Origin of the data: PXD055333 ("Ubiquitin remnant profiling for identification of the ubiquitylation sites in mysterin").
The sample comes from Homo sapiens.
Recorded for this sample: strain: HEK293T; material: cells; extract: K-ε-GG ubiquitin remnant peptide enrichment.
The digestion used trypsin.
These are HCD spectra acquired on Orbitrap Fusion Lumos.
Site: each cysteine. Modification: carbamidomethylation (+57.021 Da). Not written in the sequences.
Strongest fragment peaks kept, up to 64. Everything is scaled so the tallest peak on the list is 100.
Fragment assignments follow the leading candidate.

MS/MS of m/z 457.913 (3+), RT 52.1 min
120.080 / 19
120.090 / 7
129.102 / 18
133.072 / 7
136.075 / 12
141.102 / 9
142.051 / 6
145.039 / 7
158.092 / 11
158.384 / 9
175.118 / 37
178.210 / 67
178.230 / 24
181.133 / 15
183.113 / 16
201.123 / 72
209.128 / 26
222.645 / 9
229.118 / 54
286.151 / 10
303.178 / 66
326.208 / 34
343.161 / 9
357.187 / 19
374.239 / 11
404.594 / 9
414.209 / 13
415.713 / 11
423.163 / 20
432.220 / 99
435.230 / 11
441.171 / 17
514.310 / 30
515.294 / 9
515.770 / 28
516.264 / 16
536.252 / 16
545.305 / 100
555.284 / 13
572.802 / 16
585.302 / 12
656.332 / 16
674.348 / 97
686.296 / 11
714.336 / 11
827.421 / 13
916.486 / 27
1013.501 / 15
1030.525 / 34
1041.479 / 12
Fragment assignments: 175.12 y1 +R; 303.18 y2 +Q; 432.22 y3 +E; 545.31 y4 +I; 674.35 y5 +E; 916.49 y6 +K(+114.04); 1030.53 y7 +N; 515.77 y7^2; 229.12 b2 +ID; 827.42 b6; 158.09 y1-17; 286.15 y2-17; 414.21 y3-18; 656.33 y5-18; 1013.50 y7-17; 201.12 a2; 343.16 int(DIN); 357.19 int(NK(+114.04)); 585.30 int(DINK(+114.04))
Assignment: IDINK(+114.04)EIEQR
Estimated probability: 99%
Also possible: none
Modifications: a diglycine remnant of ubiquitin on K5; Calculated monoisotopic mass: 1370.7154 Da; Matched intensity: 59%; Cleavages seen: 8 of 9; Protein match: Desmoglein-2 (DSG2, Q14126); Protein's organism: Homo sapiens; Observed mass: 1370.717 Da; Residues the ladder does not order: I1-D2